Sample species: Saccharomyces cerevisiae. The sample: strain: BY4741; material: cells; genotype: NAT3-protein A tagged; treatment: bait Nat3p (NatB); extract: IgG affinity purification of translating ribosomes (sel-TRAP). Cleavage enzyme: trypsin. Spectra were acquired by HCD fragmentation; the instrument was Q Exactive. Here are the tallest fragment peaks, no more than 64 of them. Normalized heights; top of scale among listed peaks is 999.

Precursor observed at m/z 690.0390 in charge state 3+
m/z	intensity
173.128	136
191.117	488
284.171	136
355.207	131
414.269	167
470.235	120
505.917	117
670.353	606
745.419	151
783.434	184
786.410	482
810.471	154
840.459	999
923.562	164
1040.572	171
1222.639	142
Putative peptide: AFDKPLNLESLGISLDAHK
ID confidence: 0.90
Next best: none
Modified residues: none
Monoisotopic mass: 2067.1001 Da
Precursor error: -2.4 ppm
Explained intensity: 76%
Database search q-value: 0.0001
Taxon: Saccharomyces cerevisiae
Measured neutral mass: 2067.095 Da
Stretches of unproven order: A1-N7, L8-E9, S10-L11, S14-L15, H18-K19
Identified fragments: 191.117 a2; 284.171 y2; 355.207 y3; 470.235 y4; 670.353 y6; 783.434 y7; 786.410 b7; 840.459 y8; 1040.572 y10